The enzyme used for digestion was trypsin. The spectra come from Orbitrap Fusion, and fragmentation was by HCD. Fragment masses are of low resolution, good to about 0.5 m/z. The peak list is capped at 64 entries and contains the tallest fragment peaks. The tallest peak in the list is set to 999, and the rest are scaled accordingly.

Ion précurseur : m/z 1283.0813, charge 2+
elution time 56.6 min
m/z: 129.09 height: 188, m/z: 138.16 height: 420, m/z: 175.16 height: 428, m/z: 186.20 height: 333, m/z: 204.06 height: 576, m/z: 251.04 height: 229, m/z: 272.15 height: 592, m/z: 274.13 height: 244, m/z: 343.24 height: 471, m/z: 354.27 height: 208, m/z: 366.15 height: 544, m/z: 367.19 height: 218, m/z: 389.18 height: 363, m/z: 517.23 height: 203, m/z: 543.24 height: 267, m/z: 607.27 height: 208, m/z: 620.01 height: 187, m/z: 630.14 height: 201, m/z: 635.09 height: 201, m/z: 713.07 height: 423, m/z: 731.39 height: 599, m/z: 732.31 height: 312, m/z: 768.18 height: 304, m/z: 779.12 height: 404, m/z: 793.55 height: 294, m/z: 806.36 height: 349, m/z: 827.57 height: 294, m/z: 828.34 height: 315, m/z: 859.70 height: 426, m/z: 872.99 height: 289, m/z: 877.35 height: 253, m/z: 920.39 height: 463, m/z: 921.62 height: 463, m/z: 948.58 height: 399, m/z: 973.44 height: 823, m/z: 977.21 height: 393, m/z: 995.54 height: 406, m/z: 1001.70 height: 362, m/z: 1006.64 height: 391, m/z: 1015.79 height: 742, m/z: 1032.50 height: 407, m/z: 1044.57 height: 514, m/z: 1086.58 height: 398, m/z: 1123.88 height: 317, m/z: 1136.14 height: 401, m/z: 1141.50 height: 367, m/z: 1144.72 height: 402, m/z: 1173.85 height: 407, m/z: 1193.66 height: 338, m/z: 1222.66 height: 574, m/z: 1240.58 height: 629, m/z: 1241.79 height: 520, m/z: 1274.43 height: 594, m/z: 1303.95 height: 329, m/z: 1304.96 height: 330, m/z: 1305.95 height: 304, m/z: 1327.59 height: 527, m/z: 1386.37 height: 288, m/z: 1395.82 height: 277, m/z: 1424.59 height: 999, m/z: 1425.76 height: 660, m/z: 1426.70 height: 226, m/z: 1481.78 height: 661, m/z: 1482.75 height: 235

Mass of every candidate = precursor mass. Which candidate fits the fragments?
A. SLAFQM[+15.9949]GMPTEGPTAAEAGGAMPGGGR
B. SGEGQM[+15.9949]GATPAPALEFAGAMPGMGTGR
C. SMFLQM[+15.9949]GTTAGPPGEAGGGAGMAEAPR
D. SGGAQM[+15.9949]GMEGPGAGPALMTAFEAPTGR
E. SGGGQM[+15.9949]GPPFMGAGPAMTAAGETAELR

Candidate C. Count the b and y ions that match: 3 for A, 4 for B, 17 for C, 3 for D and 1 for E.

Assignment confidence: 99%
Fragment assignments:
m/z 1424.59: y16
m/z 973.44: y11
m/z 1481.78: y17
m/z 1425.76: y16 iso1
m/z 731.39: y7
m/z 1274.43: precursor-18(2+)
m/z 272.15: y2
m/z 366.15: b3
m/z 1327.59: y15
m/z 1044.57: y12
m/z 343.24: y3
m/z 175.16: y1
m/z 713.07: y16(2+)
m/z 995.54: b9-18
m/z 1141.50: b11
m/z 732.31: y7 iso1
m/z 827.57: y19(2+)
m/z 543.24: y5
m/z 1482.75: y17 iso1
m/z 607.27: b5